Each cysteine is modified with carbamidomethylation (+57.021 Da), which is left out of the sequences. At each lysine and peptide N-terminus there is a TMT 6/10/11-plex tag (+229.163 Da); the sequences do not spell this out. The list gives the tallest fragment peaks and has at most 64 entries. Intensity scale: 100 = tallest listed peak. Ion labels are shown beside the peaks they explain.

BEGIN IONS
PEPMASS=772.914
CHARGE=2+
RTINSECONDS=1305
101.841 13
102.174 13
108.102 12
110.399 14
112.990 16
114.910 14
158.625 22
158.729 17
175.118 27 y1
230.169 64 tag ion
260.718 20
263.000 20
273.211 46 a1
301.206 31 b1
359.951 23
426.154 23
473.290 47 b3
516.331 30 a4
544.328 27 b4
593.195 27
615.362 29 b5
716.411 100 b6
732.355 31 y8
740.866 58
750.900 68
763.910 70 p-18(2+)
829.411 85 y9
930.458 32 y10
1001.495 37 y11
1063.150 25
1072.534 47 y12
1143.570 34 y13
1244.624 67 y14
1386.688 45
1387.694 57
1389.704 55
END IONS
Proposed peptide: ATAAATPASAGPSSR
Confidence: 99%
Could also be: none in contention
Formula: C61[13C]4H110N19[15N]O23
Monoisotopic mass: 1543.8157 Da
Share of listed intensity explained: 60%
Cleavages seen: 8 of 14
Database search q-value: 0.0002
Protein match: Microtubule-associated protein (MAP4, A0ABI8AQJ9)

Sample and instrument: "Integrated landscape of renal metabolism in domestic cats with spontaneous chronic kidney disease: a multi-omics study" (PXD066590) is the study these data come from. Species sampled: Felis catus. The sample: material: kidney cortex. Cleavage enzyme: trypsin. The instrument was Orbitrap Fusion Lumos.